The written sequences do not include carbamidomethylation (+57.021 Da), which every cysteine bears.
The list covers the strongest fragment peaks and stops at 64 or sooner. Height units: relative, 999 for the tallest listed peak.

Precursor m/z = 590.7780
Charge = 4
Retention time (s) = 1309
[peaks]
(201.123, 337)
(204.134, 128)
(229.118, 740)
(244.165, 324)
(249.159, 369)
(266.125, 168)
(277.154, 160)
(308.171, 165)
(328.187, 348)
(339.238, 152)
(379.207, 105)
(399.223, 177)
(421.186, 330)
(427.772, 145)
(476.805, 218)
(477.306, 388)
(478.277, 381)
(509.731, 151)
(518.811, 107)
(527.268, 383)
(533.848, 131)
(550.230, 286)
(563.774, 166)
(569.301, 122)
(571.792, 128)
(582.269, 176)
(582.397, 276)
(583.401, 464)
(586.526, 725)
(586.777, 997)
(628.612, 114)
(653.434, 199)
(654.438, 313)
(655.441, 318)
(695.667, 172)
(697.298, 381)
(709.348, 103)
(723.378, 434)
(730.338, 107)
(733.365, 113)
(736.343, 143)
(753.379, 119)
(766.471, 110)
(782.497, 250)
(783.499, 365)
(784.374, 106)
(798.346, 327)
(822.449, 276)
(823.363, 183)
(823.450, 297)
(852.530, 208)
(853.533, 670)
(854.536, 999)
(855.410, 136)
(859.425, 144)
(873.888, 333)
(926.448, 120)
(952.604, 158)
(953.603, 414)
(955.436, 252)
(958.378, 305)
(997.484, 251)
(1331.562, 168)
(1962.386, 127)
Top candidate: HQLVHTGEKPFQCTFEGCGK
How sure: 0.99
Modifications: only the fixed ones | Chemical formula: C102H154N30O31S2 | Monoisotopic mass: 2359.0838 Da | Mass error: -0.4 ppm | Matched intensity: 25% | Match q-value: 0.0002 | Residues the ladder does not order: H1-Q2, T6-Q12, G17-C18, G19-K20
Peaks accounted for:
m/z 204.134: y2
m/z 266.125: b2
m/z 308.171: b5++
m/z 379.207: b3
m/z 421.186: y4
m/z 478.277: b4
m/z 550.230: y5
m/z 586.526: p-NH3++++
m/z 586.777: p-NH3++++ M+1
m/z 697.298: y6
m/z 798.346: y7
m/z 958.378: y8
Likely co-fragmented peptide: DLVAQAPLKPK/2 at m/z 590.36, with b2 229.118, y2 244.165, b3 328.187, b4 399.223, y5 582.397, y6 653.434, y8 852.530

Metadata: Organism(s): Homo sapiens. Recorded for this sample: strain: JVM2; material: nuclear protein extract; genotype: BioID2-SOX11 fusion; treatment: doxycycline 0.1 ug/mL and biotin 50 uM; time: 24 h; extract: streptavidin pull-down of biotinylated proteins. Digestion protease: trypsin. The instrument in this experiment was Orbitrap Fusion Lumos; ions were fragmented by HCD.